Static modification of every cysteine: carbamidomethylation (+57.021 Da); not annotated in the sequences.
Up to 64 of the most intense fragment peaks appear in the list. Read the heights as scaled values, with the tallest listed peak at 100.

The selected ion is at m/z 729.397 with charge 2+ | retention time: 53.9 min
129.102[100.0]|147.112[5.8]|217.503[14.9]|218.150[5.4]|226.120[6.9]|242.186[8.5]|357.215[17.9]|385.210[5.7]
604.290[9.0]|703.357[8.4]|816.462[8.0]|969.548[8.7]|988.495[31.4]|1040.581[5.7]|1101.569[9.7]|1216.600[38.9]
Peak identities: 147.112: y1+, 218.150: y2+, 604.290: y5+, 703.357: y6+, 816.462: y7+, 988.495: y9+, 1101.569: y10+, 1216.600: y11+, 242.186: b2+, 357.215: b3+, 129.102: y1-H2O+, 385.210: internal GDIV
Top candidate: LKDIGDIVEQEAK
Confidence: firm, 99%
Chemical formula: C63H108N16O23 | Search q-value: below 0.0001 | From protein: histidine kinase (IGS65_002630, A0AAX1K4U5) | Taxon: Streptococcus mutans | Neutral mass: 1456.779 Da

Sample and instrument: Species: Streptococcus mutans serotype C. Digestion was done with trypsin. Spectrometer: Q Exactive HF.